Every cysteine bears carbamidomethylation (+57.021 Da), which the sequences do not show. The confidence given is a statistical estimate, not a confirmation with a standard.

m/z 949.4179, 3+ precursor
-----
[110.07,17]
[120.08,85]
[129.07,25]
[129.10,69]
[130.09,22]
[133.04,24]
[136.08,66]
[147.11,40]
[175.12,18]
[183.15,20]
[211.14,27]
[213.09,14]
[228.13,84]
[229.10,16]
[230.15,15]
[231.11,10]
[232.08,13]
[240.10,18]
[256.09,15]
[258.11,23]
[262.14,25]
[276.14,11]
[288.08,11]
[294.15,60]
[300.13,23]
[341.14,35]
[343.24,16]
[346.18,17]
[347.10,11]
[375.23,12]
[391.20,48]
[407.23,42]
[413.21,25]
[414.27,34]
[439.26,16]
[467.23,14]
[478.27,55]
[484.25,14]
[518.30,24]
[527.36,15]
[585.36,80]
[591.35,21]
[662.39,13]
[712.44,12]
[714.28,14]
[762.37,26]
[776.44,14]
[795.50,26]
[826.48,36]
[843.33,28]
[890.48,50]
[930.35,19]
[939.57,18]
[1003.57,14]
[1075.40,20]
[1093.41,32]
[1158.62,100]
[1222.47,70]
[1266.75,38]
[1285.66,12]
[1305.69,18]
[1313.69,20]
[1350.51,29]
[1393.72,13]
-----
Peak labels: 120.08 imm. F, 228.13 IN internal, 1222.47 b10, 129.10 y1-H2O, 136.08 imm. Y, 294.15 y2, 478.27 y4, 890.48 y8, 407.23 y3, 147.11 y1, 826.48 y8-CH4SO, 414.27 y4-CH4SO, 1093.41 b9, 1350.51 b11, 843.33 b7, 129.07 b2, 133.04 imm. C(cam), 258.11 b3, 300.13 NNA internal, 130.09 y1-NH3, 591.35 y5, 1075.40 b9-H2O, 930.35 b8, 240.10 b3-H2O, 939.57 y9-CH4SO, 110.07 imm. H, 343.24 y3-CH4SO, 527.36 y5-CH4SO, 230.15 y2-CH4SO, 776.44 y7, 1003.57 y9, 714.28 b6, 232.08 CA internal, 662.39 y6, 1285.66 y12-CH4SO, 712.44 y7-CH4SO, 347.10 DCA internal, 276.14 y2-H2O
ID: GAEW[Dioxidation]THESYEQFDCAINNALALM[Oxidation]K (85%) / anything else (15%)
Modifications: dioxidation on W4 and oxidation on M23
Elemental formula: C122H180N32O43S2
Precursor error: -0.2 ppm

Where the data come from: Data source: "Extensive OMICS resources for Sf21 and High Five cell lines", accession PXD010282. Species listed for the study: Spodoptera frugiperda and Trichoplusia ni. Conditions of this sample: strain: Sf21; material: cells; extract: tryptic peptides, high pH reversed-phase prefractionated; method: MaxQuant Andromeda peak list, HCD FTMS. Digestion was done with trypsin. Note that fragments of known charge are reported as if singly charged.